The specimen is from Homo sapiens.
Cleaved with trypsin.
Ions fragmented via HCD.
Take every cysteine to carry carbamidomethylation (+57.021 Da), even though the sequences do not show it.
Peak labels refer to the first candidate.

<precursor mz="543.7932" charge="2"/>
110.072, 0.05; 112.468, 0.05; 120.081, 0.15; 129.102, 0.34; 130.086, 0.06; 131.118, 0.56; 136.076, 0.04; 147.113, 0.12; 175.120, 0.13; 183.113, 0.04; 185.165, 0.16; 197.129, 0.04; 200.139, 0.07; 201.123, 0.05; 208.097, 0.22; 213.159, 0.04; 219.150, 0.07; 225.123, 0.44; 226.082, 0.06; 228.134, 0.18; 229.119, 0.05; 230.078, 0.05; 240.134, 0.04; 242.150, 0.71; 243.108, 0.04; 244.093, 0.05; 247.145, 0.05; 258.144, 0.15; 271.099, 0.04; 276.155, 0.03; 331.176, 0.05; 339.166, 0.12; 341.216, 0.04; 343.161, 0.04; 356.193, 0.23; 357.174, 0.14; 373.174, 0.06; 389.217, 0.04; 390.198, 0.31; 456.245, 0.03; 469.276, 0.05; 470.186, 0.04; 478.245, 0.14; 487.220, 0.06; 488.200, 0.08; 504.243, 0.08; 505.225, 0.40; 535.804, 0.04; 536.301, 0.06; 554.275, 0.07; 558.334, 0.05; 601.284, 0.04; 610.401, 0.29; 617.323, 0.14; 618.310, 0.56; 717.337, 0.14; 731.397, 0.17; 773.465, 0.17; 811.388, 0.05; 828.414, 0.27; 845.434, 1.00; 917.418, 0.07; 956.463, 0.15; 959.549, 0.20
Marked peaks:
  845.434 y7
  242.150 b2
  618.310 y5
  225.123 b2-NH3
  505.225 y4
  129.102 y1-H2O
  390.198 y3
  828.414 y7-NH3
  356.193 b3
  228.134 internal-NI
  731.397 y6
  956.463 y8-NH3
  258.144 y2-H2O
  478.245 y8-H2O++
  147.113 y1
  339.166 b3-NH3
  488.200 y4-NH3
  200.139 internal-NI-CO
  487.220 y4-H2O
  130.086 y1-NH3
  373.174 y3-NH3
  230.078 internal-DN
  244.093 internal-NQ[Deamidated]
  469.276 b4
  229.119 internal-ID
  201.123 internal-ID-CO
  243.108 internal-QN
  341.216 internal-NII
  343.161 internal-IDN
  601.284 y5-NH3
  456.245 internal-NIID
  276.155 y2
Shortlist:
1) LQNIIDNQ[Deamidated]K (prob. 98%)
Modified residues: deamidation on Q8
Precursor mass error: +0.1 ppm
Cleavages seen: 7 of 8
Neutral mass: 1085.572 Da
Order taken from the database: L1-Q2